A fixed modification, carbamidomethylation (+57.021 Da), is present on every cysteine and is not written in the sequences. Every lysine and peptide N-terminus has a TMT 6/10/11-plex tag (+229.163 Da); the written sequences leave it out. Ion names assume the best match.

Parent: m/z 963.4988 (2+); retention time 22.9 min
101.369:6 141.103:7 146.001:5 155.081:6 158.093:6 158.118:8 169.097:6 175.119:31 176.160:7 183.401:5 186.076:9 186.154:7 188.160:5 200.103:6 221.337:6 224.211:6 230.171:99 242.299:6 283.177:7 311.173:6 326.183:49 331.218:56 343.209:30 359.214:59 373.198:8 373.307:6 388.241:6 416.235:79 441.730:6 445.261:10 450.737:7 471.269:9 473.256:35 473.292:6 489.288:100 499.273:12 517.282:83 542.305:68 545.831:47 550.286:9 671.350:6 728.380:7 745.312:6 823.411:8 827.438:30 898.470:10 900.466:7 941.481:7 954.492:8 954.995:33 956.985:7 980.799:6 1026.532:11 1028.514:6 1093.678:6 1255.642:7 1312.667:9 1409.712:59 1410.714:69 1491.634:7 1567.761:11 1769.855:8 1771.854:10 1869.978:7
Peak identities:
PA-CO internal: 141.10
PG internal: 155.08
y1-NH3: 158.09
PA internal: 169.10
y1: 175.12
AQ internal: 200.10
cleaved tag: 230.17
y3-NH3: 326.18
a1: 331.22
y3: 343.21
b1: 359.21
a2: 388.24
b2: 416.24
y4: 471.27
a3: 489.29
b3-H2O: 499.27
b3: 517.28
y5: 542.31
b5: 671.35
b6: 728.38
y8: 827.44
y9: 898.47
b8: 900.47
p-H2O²⁺: 954.49
p-NH3²⁺: 955.00
y10: 1026.53
b9: 1028.51
b12: 1255.64
y14: 1312.67
y15: 1409.71
y15 13C: 1410.71
y17: 1567.76
Proposed peptide: EGTPGGTAQAGVEAQPAR 0.99
Chemical formula: C77[13C]4H133N24[15N]O29 | Precursor mass error: +1.3 ppm | Explained intensity: 77% | Backbone bonds with an ion: 14 of 17 | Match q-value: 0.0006 | Protein: Ryanodine receptor 1 (Ryr1, E9PZQ0) | Protein's organism: Mus musculus

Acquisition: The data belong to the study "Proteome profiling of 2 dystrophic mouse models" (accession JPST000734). Biological source: Mus musculus. Proteome profiling of tibialis anterior muscle from wild-type C57BL/6 mice and two dystrophin-deficient Duchenne muscular dystrophy models (mdx and mdx52) at three ages, with three mice per group. Each age was analysed as one TMT10 set containing all three genotypes, then fractionated by peptide isoelectric focusing. Experimental condition: strain: C57BL/6 background; material: tibialis anterior muscle; health: mixed: healthy and Duchenne muscular dystrophy models; time: 80 weeks of age; multiplexed genotypes: wild type, mdx, mdx52 (3 mice each); fraction: IEF fraction 40. enzyme=trypsin. MS instrument: Q Exactive | fragmentation: HCD.